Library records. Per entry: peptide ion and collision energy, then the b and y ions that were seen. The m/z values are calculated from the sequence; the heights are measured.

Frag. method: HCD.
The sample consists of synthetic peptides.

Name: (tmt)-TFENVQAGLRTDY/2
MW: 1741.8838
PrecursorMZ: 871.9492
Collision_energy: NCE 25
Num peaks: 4
331.22 17 b1
607.33 8 b3
673.37 8 b10(2+)
781.41 100 b12(2+)

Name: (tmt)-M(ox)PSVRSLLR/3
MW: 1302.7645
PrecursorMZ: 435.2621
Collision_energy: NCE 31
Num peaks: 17
175.12 100 y1
244.66 2 y4(2+)
288.20 12 y2
322.71 4 y5(2+)
372.25 18 y6(2+)
377.21 16 b1
401.29 13 y3
408.73 6 b5(2+)
415.76 1 y7(2+)
452.25 6 b6(2+)
464.29 57 y8(2+)
488.32 57 y4
508.79 21 b7(2+)
561.29 7 b3
565.33 24 b8(2+)
660.36 3 b4
927.57 1 y8

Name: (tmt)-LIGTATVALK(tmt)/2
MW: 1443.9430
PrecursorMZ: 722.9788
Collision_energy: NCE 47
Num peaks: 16
343.25 100 b1
376.28 45 y1
456.34 29 b2
489.36 19 y2
513.36 24 b3
560.40 21 y3
614.41 24 b4
659.47 6 y4
685.44 22 b5
760.51 4 y5
786.49 20 b6
831.55 3 y6
885.56 5 b7
956.60 5 b8
989.62 3 y8
1102.70 1 y9

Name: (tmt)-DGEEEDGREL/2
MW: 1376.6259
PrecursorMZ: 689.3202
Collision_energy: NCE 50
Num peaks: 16
132.10 25 y1
261.14 5 y2
345.20 79 b1
402.22 42 b2
417.25 6 y3
474.27 100 y4
531.26 95 b3
559.25 2 b8(2+)
589.29 12 y5
660.30 58 b4
718.34 5 y6
789.35 21 b5
847.38 5 y7
904.37 23 b6
961.39 8 b7
1033.44 8 y9

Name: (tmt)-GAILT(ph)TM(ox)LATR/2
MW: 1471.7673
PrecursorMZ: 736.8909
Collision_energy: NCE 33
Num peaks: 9
175.12 89 y1
276.17 22 y2
287.19 34 b1
347.20 31 y3
358.23 88 b2
460.29 36 y4
471.31 100 b3
584.40 83 b4
607.32 14 y5

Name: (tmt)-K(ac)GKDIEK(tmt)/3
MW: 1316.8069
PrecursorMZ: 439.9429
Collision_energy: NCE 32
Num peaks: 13
293.20 28 b3(2+)
309.70 1 y3(2+)
350.71 85 b4(2+)
376.28 47 y1
400.28 1 b1
407.26 8 b5(2+)
457.30 1 b2
471.78 4 b6(2+)
505.32 100 y2
585.39 4 b3
618.40 16 y3
700.42 11 b4
733.43 10 y4